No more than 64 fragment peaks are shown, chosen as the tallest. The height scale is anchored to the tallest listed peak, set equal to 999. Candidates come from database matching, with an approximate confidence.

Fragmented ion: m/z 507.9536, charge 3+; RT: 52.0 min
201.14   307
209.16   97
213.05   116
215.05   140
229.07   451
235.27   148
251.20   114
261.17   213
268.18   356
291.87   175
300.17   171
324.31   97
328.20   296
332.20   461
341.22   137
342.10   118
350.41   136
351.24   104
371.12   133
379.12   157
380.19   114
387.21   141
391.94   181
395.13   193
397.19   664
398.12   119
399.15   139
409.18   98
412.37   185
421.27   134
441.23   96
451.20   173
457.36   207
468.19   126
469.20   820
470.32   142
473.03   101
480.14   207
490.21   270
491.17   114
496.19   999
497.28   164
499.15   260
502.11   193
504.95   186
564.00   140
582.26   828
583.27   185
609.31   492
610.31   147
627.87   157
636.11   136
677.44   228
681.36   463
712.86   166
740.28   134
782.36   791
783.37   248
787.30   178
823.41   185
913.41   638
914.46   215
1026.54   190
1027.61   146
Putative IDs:
1. PAVEVIMTVLHAGGK 99%
Elemental formula: C68H116N18O19S
Calculated mass: 1520.8385 Da
Mass error: +0.3 ppm
From protein: DNA gyrase subunit B (gyrB, P05652)
Residues: 91-105
Measured neutral mass: 1520.839 Da
Peak identities: 235.27 y5++; 261.17 y3; 268.18 b3; 291.87 y6++; 332.20 y4; 341.22 y7++; 371.12 b7++; 379.12 b4-H2O; 391.94 y8++; 397.19 b4; 398.12 b4 isotope; 412.37 b8-H2O++; 421.27 b8++; 451.20 y5-H2O; 457.36 y9++; 469.20 y5; 470.32 y5 isotope; 496.19 b5; 497.28 b5 isotope; 502.11 precursor-H2O+++; 582.26 y6; 583.27 y6 isotope; 609.31 b6; 610.31 b6 isotope; 627.87 y12++; 677.44 y13++; 681.36 y7; 712.86 y14++; 740.28 b7; 782.36 y8; 783.37 y8 isotope; 823.41 b8-H2O; 913.41 y9; 914.46 y9 isotope; 1026.54 y10; 1027.61 y10 isotope

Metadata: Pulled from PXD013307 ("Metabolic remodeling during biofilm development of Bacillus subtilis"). The sample originates from Bacillus subtilis subsp. subtilis NCIB 3610 = ATCC 6051 = DSM 10. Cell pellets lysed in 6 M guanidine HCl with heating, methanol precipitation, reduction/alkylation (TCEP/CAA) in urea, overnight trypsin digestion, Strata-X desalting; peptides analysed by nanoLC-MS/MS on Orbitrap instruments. Conditions of this sample: strain: NCIB 3610; material: pellicle biofilm cells; time: 28 h. The proteins were cleaved with trypsin. Fragmentation by HCD. Fragment m/z values are accurate only to about 0.5.